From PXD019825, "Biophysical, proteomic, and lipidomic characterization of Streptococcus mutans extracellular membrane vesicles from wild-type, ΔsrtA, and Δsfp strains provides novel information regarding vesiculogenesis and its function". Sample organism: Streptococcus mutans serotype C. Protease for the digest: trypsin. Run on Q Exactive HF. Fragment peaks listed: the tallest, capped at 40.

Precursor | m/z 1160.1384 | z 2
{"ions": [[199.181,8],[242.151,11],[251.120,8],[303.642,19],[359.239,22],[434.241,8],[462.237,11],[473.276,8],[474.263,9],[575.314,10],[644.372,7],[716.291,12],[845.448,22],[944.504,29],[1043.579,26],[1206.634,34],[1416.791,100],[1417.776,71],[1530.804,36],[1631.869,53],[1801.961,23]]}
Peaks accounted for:
359.239,y3 +LAR
474.263,y4 +D
644.372,y6 +GI
845.448,y8 +SN
944.504,y9 +V
1043.579,y10 +V
1206.634,y11 +Y
1416.791,y13 +PI
1530.804,y14 +N
1631.869,y15 +T
1801.961,y17 +GI
575.314,b6
199.181,a2
242.151,internal-IAG
473.276,internal-PIYV
Call: LIAGYGITNPIYVVSNGIDLAR
Probability: 99%
Modified residues: none | Chemical formula: C106H171N27O31 | Calculated mass: 2318.2634 Da | Error: -0.5 ppm | Intensity explained: 76% | Backbone bonds with an ion: 12 of 21 | Source protein: Glycosyltransferase (IGS65_000790, A0AAX1K2N6) | Residues: 119-140 | Organism: Streptococcus mutans | Neutral mass: 2318.262 Da | Order not fixed by the main ion series: L1-Y5, P10-I11, S15-N16, G17-I18, L20-R22